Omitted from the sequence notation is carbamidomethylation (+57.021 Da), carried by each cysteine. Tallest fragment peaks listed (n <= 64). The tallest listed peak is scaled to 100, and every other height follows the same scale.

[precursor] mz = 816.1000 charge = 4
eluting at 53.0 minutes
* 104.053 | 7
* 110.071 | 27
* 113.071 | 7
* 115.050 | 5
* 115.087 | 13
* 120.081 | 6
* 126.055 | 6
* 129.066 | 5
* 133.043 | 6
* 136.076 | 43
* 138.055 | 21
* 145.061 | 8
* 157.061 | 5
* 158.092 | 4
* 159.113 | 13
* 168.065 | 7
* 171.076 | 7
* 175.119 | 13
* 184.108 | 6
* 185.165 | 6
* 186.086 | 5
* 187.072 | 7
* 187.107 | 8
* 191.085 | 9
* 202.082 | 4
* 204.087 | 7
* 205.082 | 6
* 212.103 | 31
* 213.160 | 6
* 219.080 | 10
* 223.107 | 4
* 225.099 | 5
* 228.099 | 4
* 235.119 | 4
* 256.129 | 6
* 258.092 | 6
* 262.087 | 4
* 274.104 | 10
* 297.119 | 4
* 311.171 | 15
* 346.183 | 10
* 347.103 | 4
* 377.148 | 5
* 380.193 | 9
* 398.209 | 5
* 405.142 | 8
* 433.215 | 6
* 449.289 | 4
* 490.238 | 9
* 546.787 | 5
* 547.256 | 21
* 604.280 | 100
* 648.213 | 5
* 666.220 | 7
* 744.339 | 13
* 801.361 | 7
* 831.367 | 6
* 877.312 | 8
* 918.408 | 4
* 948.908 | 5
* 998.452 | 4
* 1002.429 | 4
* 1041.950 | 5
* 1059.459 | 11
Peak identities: y1+ at 175.119 | y4+ at 346.183 | y5+ at 433.215 | y6+ at 490.238 | y7+ at 547.256 | y8+ at 604.280 | b2+ at 219.080 | b4+ at 405.142 | b6+ at 666.220 | y1-NH3+ at 158.092 | b3-H2O+ at 258.092 | b6-H2O+ at 648.213 | a2+ at 191.085 | a4+ at 377.148 | internal GGS at 202.082 | internal SGE at 274.104 | internal GEC at 347.103 | immonium M at 104.053 | immonium H at 110.071 | immonium C(cam) at 133.043
Suggested sequence: MSGECTPN[Deamidated]VSVSVSTSHTSM[Oxidation]SGSSSRGGGSGGGR
Probability: 0.60
Lower-ranked matches: MSGECTP[Oxidation]NVSVSVSTSHTSMSGSSSRGGGSGGGR at M+1 0.25
Taxon: Mus musculus | Measured neutral mass: 3260.371 Da

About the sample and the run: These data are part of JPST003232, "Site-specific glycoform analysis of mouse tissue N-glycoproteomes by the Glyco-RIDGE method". Sample origin: Mus musculus. The sample: material: stomach. For digestion, trypsin was used. Spectra were acquired on LTQ Orbitrap Velos.